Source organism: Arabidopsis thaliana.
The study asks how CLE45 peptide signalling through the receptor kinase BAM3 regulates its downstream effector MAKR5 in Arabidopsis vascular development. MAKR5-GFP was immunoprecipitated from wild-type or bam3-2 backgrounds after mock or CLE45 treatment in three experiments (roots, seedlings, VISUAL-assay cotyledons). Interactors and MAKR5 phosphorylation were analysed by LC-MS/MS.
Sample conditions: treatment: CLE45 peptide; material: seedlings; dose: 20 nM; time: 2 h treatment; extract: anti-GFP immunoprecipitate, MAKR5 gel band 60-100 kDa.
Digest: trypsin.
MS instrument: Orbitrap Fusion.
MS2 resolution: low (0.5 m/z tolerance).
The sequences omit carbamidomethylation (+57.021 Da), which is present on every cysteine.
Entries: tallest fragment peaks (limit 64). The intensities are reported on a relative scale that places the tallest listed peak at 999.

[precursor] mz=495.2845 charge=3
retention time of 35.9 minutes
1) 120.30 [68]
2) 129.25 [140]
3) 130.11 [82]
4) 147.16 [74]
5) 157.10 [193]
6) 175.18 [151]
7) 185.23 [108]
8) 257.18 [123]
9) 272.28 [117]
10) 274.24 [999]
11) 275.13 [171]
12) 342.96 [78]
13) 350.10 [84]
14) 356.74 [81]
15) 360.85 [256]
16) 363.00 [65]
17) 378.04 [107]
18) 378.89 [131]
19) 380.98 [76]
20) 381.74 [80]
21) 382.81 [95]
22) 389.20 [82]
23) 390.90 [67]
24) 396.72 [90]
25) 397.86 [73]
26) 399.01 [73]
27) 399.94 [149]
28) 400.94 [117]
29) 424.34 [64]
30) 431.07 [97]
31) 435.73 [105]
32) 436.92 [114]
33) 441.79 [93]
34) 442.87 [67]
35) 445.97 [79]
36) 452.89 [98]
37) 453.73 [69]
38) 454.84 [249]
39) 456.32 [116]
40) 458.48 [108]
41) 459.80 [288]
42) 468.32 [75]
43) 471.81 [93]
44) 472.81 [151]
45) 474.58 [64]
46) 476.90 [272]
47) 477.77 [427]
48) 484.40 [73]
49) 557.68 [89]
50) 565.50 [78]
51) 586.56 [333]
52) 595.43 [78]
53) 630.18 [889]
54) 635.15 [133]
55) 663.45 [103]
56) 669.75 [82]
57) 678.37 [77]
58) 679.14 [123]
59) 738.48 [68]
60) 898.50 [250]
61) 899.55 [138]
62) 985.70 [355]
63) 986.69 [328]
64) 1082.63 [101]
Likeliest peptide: GAPSGFVLPIRDVR
Match confidence: 99%
Intensity explained: 33%
Bond coverage: 7 of 13
Observed mass: 1482.832 Da
Order taken from the database: G1-A2, G5-F6, V7-R11
Peak assignments:
imm F	120.30
b2	129.25
y1-18 or b4^2+	157.10
y1	175.18
y2-17	257.18
y2	274.24
y3	389.20
y12^3+	452.89
y8^2+	484.40
y10^2+	586.56
y11^2+	630.18
y12^2+	678.37
y6-17	738.48